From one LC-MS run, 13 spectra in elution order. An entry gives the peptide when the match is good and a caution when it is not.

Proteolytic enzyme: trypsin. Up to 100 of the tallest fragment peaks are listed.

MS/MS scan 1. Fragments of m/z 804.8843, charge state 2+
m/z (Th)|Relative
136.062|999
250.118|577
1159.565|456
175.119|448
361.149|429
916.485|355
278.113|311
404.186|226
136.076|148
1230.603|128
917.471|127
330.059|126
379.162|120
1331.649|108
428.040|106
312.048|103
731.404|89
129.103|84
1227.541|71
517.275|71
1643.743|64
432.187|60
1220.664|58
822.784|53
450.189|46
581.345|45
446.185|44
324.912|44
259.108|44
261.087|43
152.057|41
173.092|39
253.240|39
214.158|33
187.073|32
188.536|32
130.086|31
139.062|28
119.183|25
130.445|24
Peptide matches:
- NYTAGGEGGATLINDR	99%
Peaks accounted for:
136.076,imm Y
173.092,internal TA
175.119,y1+
187.073,internal GE
250.118,a2+
261.087,b2-NH3+
278.113,b2+
361.149,b3-H2O+
379.162,b3+
404.186,y3+
432.187,b4-H2O+
517.275,y4+
731.404,y6+
916.485,y9+
1159.565,y12+
1230.603,y13+
1331.649,y14+

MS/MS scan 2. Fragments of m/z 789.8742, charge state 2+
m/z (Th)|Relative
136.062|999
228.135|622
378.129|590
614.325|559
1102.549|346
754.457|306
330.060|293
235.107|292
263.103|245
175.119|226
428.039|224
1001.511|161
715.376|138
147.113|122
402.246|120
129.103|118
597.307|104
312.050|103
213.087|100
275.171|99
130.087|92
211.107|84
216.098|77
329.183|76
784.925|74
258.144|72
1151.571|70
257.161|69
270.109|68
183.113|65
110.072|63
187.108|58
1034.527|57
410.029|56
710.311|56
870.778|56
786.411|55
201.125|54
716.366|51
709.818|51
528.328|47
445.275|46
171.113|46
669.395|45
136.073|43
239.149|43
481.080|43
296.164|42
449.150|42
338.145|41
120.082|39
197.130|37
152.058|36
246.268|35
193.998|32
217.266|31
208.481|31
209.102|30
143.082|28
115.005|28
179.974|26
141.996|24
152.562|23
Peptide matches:
- DFDVTTNATPDQVR	99%
Peaks accounted for:
120.082,imm F
175.119,y1+
235.107,a2+
257.161,y2-NH3+
263.103,b2+
378.129,b3+
402.246,y3+
614.325,y5+
715.376,y6+
786.411,y7+
1001.511,y9+
1102.549,y10+

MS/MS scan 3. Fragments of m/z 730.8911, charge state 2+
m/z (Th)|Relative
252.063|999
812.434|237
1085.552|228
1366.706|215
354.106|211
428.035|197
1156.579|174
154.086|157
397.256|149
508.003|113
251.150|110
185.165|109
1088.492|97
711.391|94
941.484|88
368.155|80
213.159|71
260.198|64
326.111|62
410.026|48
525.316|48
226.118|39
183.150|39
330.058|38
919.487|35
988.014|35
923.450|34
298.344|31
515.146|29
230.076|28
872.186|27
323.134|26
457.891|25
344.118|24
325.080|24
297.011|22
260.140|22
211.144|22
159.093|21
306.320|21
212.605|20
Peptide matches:
- IVYPNDRDDLLK	90%
Peaks accounted for:
185.165,a2+
213.159,b2+
260.198,y2+
1085.552,y9+
1088.492,b9+

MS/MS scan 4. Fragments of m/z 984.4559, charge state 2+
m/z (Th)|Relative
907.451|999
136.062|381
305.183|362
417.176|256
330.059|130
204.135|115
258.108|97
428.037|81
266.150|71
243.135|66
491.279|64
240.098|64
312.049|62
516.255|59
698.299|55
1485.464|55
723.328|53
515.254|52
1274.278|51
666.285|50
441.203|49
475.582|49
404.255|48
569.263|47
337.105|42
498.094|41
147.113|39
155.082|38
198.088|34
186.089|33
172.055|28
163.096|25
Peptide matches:
- QSLEQEAM[Oxidation]QPGFDSVTGK	90%
Peaks accounted for:
147.113,y1+
155.082,internal PG
198.088,b2-H2O+
204.135,y2+
240.098,internal EQ-H2O
243.135,internal LE
258.108,internal EQ
305.183,y3+
404.255,y4+
417.176,internal PGFD
441.203,b4-NH3+
491.279,y5+
569.263,b5-NH3+
698.299,b6-NH3+
907.451,y9+

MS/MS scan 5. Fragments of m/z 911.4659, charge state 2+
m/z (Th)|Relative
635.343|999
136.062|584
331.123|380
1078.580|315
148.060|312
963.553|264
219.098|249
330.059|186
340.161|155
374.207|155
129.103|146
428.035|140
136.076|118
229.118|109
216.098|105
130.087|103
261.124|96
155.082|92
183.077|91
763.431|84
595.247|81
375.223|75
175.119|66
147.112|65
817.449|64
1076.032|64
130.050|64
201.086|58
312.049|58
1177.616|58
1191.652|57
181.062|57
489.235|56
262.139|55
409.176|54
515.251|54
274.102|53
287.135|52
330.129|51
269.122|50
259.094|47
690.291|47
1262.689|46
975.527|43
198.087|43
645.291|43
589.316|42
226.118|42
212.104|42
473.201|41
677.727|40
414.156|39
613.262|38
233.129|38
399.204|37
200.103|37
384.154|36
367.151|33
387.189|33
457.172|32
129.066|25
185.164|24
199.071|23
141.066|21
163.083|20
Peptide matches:
- AGAGTDSAIDSLKPYLDK	99%
Peaks accounted for:
129.066,b2+
129.103,y1-H2O+
130.087,y1-NH3+
136.076,imm Y
147.112,y1+
200.103,b3+
262.139,y2+
274.102,internal GTD
287.135,internal GAGT
340.161,b5-H2O+
374.207,internal PYL
375.223,y3+
387.189,internal DSAI
473.201,b6+
489.235,internal PYLD
613.262,b8-H2O+
635.343,y5+
763.431,y6+
963.553,y8+
1078.580,y9+
1191.652,y10+
1262.689,y11+

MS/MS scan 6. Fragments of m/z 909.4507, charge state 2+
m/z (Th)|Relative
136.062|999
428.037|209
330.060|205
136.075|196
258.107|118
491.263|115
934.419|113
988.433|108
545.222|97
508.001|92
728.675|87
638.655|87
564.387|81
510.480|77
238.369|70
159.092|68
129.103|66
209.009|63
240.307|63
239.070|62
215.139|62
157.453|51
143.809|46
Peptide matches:
- LTDDAAALLAADDASWAK	60%
Peaks accounted for:
129.103,y1-H2O+
159.092,imm W
215.139,b2+
491.263,y4+
934.419,y9+

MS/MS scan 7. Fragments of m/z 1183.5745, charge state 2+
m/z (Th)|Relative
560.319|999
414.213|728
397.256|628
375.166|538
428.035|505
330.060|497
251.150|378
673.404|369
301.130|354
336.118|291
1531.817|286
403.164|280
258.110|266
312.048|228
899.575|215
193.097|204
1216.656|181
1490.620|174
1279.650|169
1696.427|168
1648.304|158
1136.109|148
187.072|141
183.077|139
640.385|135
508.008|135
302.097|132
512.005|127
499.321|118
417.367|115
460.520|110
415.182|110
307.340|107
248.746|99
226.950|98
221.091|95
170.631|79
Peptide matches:
- EAGYDGELSDLSDDILIYHLK	90%
Peaks accounted for:
183.077,b2-H2O+
258.110,b3+
302.097,internal DGE
336.118,internal GYD
397.256,y3+
403.164,b4-H2O+
414.213,internal IYH
415.182,internal DGEL
560.319,y4+
673.404,y5+
899.575,y7+
1216.656,y10+
1531.817,y13+

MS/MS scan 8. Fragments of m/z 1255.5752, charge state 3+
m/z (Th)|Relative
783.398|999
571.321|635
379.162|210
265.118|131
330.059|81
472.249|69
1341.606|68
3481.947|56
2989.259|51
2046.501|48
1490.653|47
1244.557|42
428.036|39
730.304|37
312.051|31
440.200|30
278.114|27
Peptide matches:
- TYNIAWWGNNYYDVNELGHISVC[Carbamidomethyl]PDPDVPEAR	60%
Peaks accounted for:
265.118,b2+
278.114,internal YN
379.162,b3+
472.249,y4+
571.321,y5+
783.398,y7+
1341.606,y12+

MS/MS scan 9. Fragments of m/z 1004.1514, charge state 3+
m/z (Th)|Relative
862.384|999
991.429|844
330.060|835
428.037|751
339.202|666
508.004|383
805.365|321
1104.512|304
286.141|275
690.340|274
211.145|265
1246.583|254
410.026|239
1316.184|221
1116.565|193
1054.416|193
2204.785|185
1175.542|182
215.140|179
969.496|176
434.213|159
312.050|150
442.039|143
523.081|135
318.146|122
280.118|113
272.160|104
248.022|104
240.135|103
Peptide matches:
- SYHDYGTFTPLQVAAIAALEGDQQC[Carbamidomethyl]VR	90%
Peaks accounted for:
339.202,internal PLQ
434.213,y3+
690.340,y5+
805.365,y6+
862.384,y7+
991.429,y8+
1054.416,b9-H2O+
1104.512,y9+
1175.542,y10+
1246.583,y11+

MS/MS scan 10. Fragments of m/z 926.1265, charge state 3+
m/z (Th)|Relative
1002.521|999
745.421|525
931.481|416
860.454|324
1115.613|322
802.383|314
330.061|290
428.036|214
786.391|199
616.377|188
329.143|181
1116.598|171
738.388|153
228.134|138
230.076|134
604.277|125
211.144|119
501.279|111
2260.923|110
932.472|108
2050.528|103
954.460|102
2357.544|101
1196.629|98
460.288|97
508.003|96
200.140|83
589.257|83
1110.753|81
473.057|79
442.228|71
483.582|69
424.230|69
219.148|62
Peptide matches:
- GGDVLSNEEGTEFVQVIAADEGVSVVR	90%
Peaks accounted for:
200.140,internal VQ-CO
228.134,internal VQ
230.076,b3+
329.143,b4+
442.228,b5+
460.288,y4+
616.377,y6+
745.421,y7+
860.454,y8+
931.481,y9+
1002.521,y10+
1115.613,y11+

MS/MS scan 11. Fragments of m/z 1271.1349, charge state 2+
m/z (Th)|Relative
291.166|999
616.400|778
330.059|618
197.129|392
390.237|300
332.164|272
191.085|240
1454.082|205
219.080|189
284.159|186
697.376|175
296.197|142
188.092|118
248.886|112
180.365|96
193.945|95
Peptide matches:
- SMISPVVC[Carbamidomethyl]SNSDDYSALVILVSGK	60%
Peaks accounted for:
191.085,a2+
197.129,internal PV
219.080,b2+
284.159,internal SPV
291.166,y3+
296.197,internal PVV
332.164,b3+
390.237,y4+
616.400,y6+

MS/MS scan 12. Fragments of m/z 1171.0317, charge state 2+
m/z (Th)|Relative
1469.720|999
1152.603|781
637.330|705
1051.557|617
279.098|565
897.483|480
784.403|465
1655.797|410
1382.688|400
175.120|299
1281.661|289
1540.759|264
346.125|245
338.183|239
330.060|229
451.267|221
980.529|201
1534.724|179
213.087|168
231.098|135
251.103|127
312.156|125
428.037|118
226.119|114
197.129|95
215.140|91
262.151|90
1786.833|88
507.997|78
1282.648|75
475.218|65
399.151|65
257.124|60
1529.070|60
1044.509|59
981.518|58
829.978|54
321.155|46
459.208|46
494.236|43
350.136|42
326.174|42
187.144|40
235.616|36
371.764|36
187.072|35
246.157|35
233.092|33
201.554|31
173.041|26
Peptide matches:
- YDLTEDASTETAM[Oxidation]LFGELYR	90%
Peaks accounted for:
175.120,y1+
251.103,a2+
279.098,b2+
321.155,y2-NH3+
338.183,y2+
346.125,internal TED
451.267,y3+
459.208,internal DLTE
475.218,b4-H2O+
637.330,y5+
784.403,y6+
897.483,y7+
1051.557,y9-CH4SO+
1152.603,y10-CH4SO+
1382.688,y12-CH4SO+
1469.720,y13-CH4SO+
1540.759,y14-CH4SO+
1655.797,y15-CH4SO+

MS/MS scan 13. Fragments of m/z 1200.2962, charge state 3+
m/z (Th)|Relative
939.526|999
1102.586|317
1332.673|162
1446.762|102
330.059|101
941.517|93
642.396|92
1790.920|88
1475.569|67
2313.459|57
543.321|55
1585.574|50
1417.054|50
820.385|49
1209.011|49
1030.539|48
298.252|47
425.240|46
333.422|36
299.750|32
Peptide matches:
- IVTEIFDEVAEAHLIQPTFITEYPAEVSPLAR	55%
Peaks accounted for:
425.240,b4-H2O+
543.321,y5+
642.396,y6+
939.526,y9+
1102.586,y10+
1332.673,y12+
1790.920,y16+